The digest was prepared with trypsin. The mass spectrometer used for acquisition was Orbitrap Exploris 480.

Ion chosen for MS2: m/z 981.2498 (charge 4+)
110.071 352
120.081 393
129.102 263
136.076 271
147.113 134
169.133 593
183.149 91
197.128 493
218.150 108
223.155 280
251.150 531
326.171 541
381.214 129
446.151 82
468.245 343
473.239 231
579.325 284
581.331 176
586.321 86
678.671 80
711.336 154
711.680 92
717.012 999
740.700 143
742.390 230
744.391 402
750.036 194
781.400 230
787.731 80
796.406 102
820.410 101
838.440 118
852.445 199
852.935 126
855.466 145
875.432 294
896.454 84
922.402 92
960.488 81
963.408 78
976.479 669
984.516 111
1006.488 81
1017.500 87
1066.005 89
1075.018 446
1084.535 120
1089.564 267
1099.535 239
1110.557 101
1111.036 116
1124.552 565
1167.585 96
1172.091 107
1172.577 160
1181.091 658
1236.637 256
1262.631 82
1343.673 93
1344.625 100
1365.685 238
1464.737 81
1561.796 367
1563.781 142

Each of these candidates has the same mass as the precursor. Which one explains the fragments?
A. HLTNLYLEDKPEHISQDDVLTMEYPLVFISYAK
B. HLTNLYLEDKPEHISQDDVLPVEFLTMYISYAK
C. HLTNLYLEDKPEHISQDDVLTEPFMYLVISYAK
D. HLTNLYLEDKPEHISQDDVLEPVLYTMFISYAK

B, peptide HLTNLYLEDKPEHISQDDVLPVEFLTMYISYAK. Matched b and y ions per candidate: 22 for A, 30 for B, 22 for C and 25 for D.

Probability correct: 0.99
What each peak is: y1+ at 147.11; y2+ at 218.15; y3+ at 381.21; y4+ at 468.25; y5+ at 581.33; y6+ at 744.39; y7+ at 875.43; y8+ at 976.48; y9+ at 1089.56; y10+ at 1236.64; y11+ at 1365.69; y12+ at 1464.74; y13+ at 1561.80; y13++ at 781.40; b2+ at 251.15; b5+ at 579.33; b6+ at 742.39; b7+ at 855.47; b8+ at 984.52; b9+ at 1099.54; b14++ at 852.45; b17++ at 1017.50; b17+++ at 678.67; b18++ at 1075.02; b18+++ at 717.01; b19++ at 1124.55; b19+++ at 750.04; b20++ at 1181.09; b20+++ at 787.73; b23++ at 1343.67; y1-H2O+ at 129.10; b7-NH3+ at 838.44; b18-H2O++ at 1066.01; b20-H2O++ at 1172.09; b20-NH3++ at 1172.58; a2+ at 223.16; int PV-CO at 169.13; int PV at 197.13; int PVE at 326.17; int SQDD at 446.15; int PVEF at 473.24; int PVEFL at 586.32; imm. H at 110.07; imm. F at 120.08; imm. Y at 136.08